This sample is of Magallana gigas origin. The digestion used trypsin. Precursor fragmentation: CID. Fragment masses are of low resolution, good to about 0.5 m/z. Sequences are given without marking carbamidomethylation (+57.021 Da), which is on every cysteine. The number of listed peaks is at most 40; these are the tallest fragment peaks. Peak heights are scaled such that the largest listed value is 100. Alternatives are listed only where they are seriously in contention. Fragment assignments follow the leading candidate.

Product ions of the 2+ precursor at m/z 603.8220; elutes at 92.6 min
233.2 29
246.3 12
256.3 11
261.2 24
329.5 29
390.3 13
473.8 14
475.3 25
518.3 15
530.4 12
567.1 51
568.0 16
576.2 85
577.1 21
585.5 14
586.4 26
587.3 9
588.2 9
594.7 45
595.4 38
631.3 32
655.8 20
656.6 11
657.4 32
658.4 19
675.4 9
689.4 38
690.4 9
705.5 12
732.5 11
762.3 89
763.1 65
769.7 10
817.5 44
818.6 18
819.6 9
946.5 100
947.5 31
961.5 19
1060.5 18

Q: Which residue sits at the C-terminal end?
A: The residue is lysine (K).

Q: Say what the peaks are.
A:
246.3 → y(2)
475.3 → y(4)
576.2 → y(5)
689.4 → y(6)
817.5 → y(7)
946.5 → y(8)
473.8 → y(8)++
530.4 → y(9)++
261.2 → b(2)
390.3 → b(3)
518.3 → b(4)
631.3 → b(5)
732.5 → b(6)
961.5 → b(8)
1060.5 → b(9)
233.2 → a(2)
594.7 → precursor-H2O++
577.1 → y(5) isotope
690.4 → y(6) isotope
818.6 → y(7) isotope
947.5 → y(8) isotope

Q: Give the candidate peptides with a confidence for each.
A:
  FLEQLTNDVK	confident

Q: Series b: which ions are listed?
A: b2, b3, b4, b5, b6, b8 and b9.

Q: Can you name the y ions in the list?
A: y2, y4, y5, y6, y7, y8 and y9.